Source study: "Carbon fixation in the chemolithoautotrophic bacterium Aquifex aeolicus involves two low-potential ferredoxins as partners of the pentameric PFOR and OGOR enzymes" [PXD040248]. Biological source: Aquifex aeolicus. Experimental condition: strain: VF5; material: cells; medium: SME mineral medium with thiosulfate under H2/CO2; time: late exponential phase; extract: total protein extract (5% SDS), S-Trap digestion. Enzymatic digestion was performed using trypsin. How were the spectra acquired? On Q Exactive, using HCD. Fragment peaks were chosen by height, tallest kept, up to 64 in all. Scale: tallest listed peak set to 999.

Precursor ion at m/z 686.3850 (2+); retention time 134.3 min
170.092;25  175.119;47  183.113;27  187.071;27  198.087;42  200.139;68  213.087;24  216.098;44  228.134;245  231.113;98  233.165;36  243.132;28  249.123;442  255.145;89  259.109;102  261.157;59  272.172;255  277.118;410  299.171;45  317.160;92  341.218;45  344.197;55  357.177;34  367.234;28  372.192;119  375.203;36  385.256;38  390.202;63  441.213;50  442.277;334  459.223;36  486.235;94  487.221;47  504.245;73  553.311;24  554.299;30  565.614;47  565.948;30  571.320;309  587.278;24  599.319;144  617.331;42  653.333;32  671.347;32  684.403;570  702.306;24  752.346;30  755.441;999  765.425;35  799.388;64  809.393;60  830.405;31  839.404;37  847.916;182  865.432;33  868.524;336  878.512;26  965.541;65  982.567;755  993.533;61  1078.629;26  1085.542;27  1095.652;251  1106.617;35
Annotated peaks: y1 +R at 175.119; y2 +P at 272.172; y3 +L at 385.256; y4 +G at 442.277; y5 +E at 571.320; y6 +L at 684.403; y7 +A at 755.441; y8 +L at 868.524; y9 +N at 982.567; y10 +I at 1095.652; b2 +EF at 277.118; b3 +I at 390.202; b4 +N at 504.245; b5 +L at 617.331; y2-NH3 at 255.145; y5-H2O at 553.311; y5-NH3 at 554.299; y9-NH3 at 965.541; y10-NH3 at 1078.629; b2-H2O at 259.109; b3-H2O at 372.192; b4-H2O at 486.235; b4-NH3 at 487.221; b5-H2O at 599.319; a2 at 249.123; internal EG at 187.071; internal IN-CO at 200.139; internal IN at 228.134; internal LE at 243.132; internal NLA at 299.171; internal INL at 341.218; internal FIN at 375.203
Rank 1: EFINLALEGLPR - 0.99
Formula: C63H102N16O18 | Monoisotopic mass: 1370.7558 Da | Matched intensity: 81% | Bonds covered: 10 of 11 | Protein: Uncharacterized protein (aq_966, O67096)